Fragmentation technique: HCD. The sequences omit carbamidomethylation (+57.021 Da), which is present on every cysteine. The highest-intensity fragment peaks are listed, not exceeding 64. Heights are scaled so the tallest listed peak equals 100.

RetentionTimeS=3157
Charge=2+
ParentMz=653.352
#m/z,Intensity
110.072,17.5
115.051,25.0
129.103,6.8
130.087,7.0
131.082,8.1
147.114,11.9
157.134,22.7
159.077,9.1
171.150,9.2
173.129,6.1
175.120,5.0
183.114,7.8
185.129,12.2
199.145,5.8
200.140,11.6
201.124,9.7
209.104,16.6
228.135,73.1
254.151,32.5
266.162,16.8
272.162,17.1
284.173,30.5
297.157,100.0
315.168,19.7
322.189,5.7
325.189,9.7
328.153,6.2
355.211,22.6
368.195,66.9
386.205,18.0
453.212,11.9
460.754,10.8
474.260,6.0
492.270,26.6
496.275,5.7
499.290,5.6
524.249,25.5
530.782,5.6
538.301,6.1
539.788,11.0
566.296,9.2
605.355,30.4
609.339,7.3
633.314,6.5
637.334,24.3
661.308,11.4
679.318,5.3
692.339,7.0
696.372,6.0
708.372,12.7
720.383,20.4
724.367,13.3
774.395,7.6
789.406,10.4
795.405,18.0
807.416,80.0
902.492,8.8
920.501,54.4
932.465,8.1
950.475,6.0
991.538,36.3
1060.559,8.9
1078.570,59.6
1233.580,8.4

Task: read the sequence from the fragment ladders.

Neutral mass 1304.689 Da (precursor m/z 653.352, 2+).

y series | from C-terminus | start H2O + H+ (19.018):
y1 147.114: +128.096 = K
y2 284.173: +137.059 = H
y3 355.211: +71.038 = A
y4 492.270: +137.059 = H
y5 605.355: +113.085 = L/I
y6 720.383: +115.028 = D
y7 807.416: +87.033 = S
y8 920.501: +113.085 = L/I
y9 991.538: +71.037 = A
y10 1078.570: +87.032 = S
From the last y ion up to MH+: 227.13 = possibly A + R, or L/I + N, or Q + V

In the b series, reading runs from the N-terminus and begins at a proton (1.007):
b(n) 115.051: +114.044 = tentatively N, or G + G
b(n) 228.135: +113.084 = L/I
b(n) 315.168: +87.033 = S
b(n) 386.205: +71.037 = A
b(n) 499.290: +113.085 = L/I

Result: [114.044]LSALSDLHAHK, incomplete where a mass is shown. L is written for L/I.

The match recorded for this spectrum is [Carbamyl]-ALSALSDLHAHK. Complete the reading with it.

114.044 = [Carbamyl]-A (calculated 114.043)
Peptide mass: 1304.684 Da (calculated).

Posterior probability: 99%
Ion assignments:
m/z 110.072: immonium H
m/z 115.051: b1
m/z 129.103: y1-H2O
m/z 130.087: y1-NH3
m/z 131.082: SA-CO internal
m/z 147.114: y1
m/z 157.134: AL-CO internal
m/z 159.077: SA internal
m/z 173.129: LS-CO internal
m/z 183.114: LS-H2O internal
m/z 185.129: AL internal
m/z 200.140: a2
m/z 201.124: LS internal
m/z 209.104: HA internal
m/z 228.135: b2
m/z 254.151: LSA-H2O internal
m/z 266.162: y2-H2O
m/z 272.162: LSA internal
m/z 284.173: y2
m/z 297.157: b3-H2O
m/z 315.168: b3
m/z 322.189: LHA internal
m/z 355.211: y3
m/z 368.195: b4-H2O
m/z 386.205: b4
m/z 453.212: SDLH internal
m/z 460.754: y8++
m/z 474.260: y4-H2O
m/z 492.270: y4
m/z 496.275: y9++
m/z 499.290: b5
m/z 530.782: y10-H2O++
m/z 539.788: y10++
m/z 605.355: y5
m/z 720.383: y6
m/z 789.406: y7-H2O
m/z 807.416: y7
m/z 902.492: y8-H2O
m/z 920.501: y8
m/z 991.538: y9
m/z 1060.559: y10-H2O
m/z 1078.570: y10